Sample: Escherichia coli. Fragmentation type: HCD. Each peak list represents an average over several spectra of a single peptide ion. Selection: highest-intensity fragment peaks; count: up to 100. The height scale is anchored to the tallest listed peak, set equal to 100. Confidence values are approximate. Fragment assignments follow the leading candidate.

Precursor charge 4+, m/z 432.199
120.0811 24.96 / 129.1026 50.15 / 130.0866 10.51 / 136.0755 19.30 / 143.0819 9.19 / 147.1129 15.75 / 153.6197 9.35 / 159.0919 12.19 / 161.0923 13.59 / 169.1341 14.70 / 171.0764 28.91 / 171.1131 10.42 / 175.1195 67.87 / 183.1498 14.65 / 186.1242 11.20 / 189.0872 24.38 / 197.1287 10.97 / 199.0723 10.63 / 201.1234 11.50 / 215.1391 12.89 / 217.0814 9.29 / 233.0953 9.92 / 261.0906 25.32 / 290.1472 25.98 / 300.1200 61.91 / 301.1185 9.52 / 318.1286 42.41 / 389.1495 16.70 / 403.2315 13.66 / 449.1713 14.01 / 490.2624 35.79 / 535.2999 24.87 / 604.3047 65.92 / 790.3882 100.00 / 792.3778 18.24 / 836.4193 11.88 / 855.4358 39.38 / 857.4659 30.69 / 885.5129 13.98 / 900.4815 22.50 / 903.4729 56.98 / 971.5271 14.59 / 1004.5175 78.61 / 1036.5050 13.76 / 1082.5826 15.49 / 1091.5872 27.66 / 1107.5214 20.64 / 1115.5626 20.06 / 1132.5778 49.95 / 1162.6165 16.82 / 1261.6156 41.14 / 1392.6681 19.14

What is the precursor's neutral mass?
Using (m/z − 1.00728) × 4, the mass is 1724.767 Da.

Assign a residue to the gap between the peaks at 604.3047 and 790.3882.
The separation is 186.0835, consistent with tryptophan (W) at residue mass 186.0793.

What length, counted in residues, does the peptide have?
Number of residues: 14.

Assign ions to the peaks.
175.1195 y1+ +R
290.1472 y2+ +D
403.2315 y3+ +I
490.2624 y4+ +S
604.3047 y5+ +N
790.3882 y6+ +W
903.4729 y7+ +L
1004.5175 y8+ +T
1132.5778 y9+ +Q
1261.6156 y10+ +E
189.0872 b2+ +TS
318.1286 b3+ +E
1115.5626 y9-NH3+
171.0764 b2-H2O+
300.1200 b3-H2O+
161.0923 a2+
197.1287 TL-H2O internal
199.0723 SE-H2O internal
201.1234 SI internal
215.1391 TL internal
217.0814 SE internal
159.0919 imm W
301.1185 b3-H2O+ M+1

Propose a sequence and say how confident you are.
TSEM[Oxidation]EQTLWNSIDR
How sure: firm, 98%

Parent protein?
5,10-methylenetetrahydrofolate reductase (metF, P0AEZ1), residues 34 to 47.

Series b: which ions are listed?
b2 and b3.